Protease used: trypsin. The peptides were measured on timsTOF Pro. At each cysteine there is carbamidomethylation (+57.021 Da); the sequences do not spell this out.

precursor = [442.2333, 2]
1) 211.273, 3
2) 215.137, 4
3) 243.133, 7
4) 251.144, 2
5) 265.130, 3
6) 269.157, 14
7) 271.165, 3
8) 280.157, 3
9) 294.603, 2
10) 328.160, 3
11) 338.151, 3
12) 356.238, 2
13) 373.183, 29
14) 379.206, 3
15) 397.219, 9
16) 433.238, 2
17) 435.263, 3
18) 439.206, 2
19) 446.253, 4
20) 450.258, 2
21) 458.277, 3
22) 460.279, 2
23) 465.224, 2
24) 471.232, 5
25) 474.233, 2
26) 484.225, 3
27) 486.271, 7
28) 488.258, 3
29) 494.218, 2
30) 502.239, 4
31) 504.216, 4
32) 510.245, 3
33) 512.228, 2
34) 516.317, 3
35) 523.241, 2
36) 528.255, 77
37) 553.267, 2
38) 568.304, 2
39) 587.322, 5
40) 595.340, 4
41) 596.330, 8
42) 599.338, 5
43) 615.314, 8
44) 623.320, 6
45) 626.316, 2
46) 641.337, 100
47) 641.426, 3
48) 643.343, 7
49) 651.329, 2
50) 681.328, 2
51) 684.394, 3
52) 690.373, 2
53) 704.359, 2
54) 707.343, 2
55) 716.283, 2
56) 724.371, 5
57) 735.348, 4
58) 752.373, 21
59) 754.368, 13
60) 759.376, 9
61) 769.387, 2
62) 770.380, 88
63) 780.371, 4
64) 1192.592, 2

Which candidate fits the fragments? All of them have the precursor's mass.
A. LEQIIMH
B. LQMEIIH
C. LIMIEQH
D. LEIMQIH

Candidate D. Matched b and y ions by option: 3 for A, 5 for B, 1 for C and 7 for D.

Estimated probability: 0.99
What each peak is:
215.137 → a(2)
243.133 → b(2)
269.157 → y(2)
379.206 → y(3)-H2O
397.219 → y(3)
433.238 → prec-H2O 2+
486.271 → internal IMQI
510.245 → y(4)-H2O
528.255 → y(4)
615.314 → b(5)
641.337 → y(5)
752.373 → y(6)-H2O
770.380 → y(6)